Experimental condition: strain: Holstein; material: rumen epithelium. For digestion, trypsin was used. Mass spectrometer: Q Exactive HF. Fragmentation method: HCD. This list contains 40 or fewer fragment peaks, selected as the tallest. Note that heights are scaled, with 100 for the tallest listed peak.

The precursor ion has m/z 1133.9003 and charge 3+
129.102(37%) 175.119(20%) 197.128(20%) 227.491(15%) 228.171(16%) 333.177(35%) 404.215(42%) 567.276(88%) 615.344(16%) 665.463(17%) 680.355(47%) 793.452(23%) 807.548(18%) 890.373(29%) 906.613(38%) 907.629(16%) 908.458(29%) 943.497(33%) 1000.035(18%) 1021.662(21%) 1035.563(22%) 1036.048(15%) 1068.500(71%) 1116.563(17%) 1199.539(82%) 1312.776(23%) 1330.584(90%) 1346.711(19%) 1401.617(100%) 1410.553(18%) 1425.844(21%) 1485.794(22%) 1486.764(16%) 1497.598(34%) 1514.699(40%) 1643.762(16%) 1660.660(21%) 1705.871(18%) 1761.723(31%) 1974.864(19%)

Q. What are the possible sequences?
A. VKKPVIAAVN(deam)GYALGGGC(cam)ELAMMC(cam)DIIYAGEK (0.90)

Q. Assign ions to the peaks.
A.
* 129.102 = y1-18
* 197.128 = int(PV)
* 228.171 = b2
* 333.177 = y3
* 404.215 = y4
* 567.276 = y5
* 665.463 = b6
* 680.355 = y6
* 793.452 = y7
* 807.548 = b8
* 906.613 = b9
* 908.458 = y8
* 943.497 = b19^2+
* 1000.035 = b20^2+
* 1035.563 = b21^2+
* 1068.500 = y9
* 1199.539 = y10
* 1312.776 = b13
* 1330.584 = y11
* 1401.617 = y12
* 1425.844 = b14
* 1514.699 = y13
* 1643.762 = y14
* 1974.864 = y18